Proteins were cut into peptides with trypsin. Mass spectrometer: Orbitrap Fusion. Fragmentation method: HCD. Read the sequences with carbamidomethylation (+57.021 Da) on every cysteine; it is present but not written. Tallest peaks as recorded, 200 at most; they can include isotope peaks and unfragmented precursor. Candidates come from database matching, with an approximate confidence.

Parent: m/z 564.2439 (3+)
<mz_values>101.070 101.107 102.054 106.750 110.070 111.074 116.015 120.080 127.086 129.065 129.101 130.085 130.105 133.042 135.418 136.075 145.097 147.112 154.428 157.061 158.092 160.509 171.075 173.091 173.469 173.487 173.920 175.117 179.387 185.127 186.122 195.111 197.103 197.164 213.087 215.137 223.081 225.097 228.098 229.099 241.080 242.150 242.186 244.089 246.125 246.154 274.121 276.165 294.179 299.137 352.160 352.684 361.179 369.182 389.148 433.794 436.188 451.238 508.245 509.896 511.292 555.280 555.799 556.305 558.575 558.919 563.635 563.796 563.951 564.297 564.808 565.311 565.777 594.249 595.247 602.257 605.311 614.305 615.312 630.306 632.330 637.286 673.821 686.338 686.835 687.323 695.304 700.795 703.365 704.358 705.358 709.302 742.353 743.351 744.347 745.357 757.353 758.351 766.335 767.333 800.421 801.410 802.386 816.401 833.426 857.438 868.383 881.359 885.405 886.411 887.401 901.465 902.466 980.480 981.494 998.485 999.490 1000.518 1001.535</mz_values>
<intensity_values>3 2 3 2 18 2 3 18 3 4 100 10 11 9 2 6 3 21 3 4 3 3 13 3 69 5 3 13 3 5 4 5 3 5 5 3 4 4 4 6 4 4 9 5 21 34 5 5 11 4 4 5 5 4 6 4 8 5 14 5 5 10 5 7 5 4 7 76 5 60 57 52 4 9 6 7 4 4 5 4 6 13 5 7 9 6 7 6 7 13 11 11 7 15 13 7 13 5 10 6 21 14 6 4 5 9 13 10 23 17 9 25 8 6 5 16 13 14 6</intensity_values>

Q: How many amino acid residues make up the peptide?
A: Its length is 14 residues.

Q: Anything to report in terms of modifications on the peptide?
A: None to report.

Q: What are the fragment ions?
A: {"101.070": "Q immonium", "101.107": "K immonium", "102.054": "E immonium", "110.070": "H immonium", "111.074": "H immonium+i", "129.101": "y1-18", "130.085": "y1-17", "130.105": "y1-18+i", "133.042": "a1", "147.112": "y1", "246.125": "a2", "274.121": "b2", "389.148": "b3", "436.188": "y3", "558.575": "precursor-17^3", "594.249": "y5", "595.247": "y5+i", "602.257": "y10^2", "695.304": "y6", "700.795": "y12-17^2", "709.302": "y12^2"}

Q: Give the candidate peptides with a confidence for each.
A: CLDVHQDQTSACEK (near certain)

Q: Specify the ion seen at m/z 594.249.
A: m/z 594.249, ion y5, the last 5 residues (SACEK), charge 1+.